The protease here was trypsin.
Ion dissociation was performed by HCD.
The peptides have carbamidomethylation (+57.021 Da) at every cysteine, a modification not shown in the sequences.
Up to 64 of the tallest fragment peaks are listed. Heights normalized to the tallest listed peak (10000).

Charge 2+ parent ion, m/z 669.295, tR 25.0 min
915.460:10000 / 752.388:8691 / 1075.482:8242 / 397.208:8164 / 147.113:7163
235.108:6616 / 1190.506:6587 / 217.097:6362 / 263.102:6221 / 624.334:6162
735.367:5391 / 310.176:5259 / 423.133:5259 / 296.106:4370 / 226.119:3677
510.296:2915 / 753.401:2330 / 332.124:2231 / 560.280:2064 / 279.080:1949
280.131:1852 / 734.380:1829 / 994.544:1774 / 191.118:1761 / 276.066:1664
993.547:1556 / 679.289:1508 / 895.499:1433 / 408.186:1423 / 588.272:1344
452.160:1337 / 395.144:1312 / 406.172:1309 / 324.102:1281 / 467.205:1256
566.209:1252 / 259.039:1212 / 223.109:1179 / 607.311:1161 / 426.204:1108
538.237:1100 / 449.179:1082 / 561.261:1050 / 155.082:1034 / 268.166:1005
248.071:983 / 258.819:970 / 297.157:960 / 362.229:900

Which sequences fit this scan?
FDCYQNLSYK
Estimated confidence: 99%

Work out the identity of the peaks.
147.113 is y1 | 310.176 is y2 | 397.208 is y3 | 510.296 is y4 | 624.334 is y5 | 752.388 is y6 | 915.460 is y7 | 1075.482 is y8 | 538.237 is y8++ | 1190.506 is y9 | 263.102 is b2 | 423.133 is b3 | 607.311 is y5-NH3 | 734.380 is y6-H2O | 735.367 is y6-NH3 | 235.108 is a2 | 395.144 is a3 | 248.071 is internal-DC-CO | 276.066 is internal-DC | 296.106 is internal-CY-CO | 324.102 is internal-CY | 406.172 is internal-YQN | 452.160 is internal-CYQ

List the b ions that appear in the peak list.
b2 and b3.